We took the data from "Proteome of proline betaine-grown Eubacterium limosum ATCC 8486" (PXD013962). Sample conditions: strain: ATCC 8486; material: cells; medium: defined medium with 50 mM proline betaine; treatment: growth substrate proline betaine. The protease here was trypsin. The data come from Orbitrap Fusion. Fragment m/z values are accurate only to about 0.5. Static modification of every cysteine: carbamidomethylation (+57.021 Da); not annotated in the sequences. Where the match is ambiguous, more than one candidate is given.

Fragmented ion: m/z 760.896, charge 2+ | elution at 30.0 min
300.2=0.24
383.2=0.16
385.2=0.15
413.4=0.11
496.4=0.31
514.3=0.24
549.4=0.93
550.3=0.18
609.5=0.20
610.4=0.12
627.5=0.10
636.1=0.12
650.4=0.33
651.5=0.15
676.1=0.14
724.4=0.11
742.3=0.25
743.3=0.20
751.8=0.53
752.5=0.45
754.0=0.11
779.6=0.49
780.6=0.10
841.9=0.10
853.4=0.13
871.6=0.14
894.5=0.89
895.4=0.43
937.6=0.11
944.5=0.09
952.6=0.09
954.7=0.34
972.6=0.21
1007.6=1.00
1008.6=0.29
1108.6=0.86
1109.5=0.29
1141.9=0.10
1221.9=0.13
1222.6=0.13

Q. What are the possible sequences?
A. IGELTLDETPASFK - 99%

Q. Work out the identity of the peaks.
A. 1007.6 is y9, 549.4 is y5, 894.5 is y8, 1108.6 is y10, 751.8 is precursor-18^2+, 779.6 is y7, 895.4 is y8 13C, 954.7 is b9-18, 650.4 is y6, 496.4 is b5-18, 1109.5 is y10 13C, 1008.6 is y9 13C, 742.3 is b7, 300.2 is b3, 514.3 is b5, 972.6 is b9, 609.5 is b6-18, 550.3 is y5 13C, 385.2 is a4, 651.5 is y6 13C, 871.6 is b8, 676.1 is y12^2+, 853.4 is b8-18, 1221.9 is y11, 724.4 is b7-18, 413.4 is b4, 780.6 is y7 13C, 627.5 is b6

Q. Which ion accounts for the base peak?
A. mz=1007.6; ion=y9; description=the last 9 residues (LDETPASFK), charge 1+

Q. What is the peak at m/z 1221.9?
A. Ion: y11. m/z: 1221.9. Corresponds to the last 11 residues (LTLDETPASFK), charge 1+.

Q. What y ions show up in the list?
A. y5, y6, y7, y8, y9, y10, y11 and y12.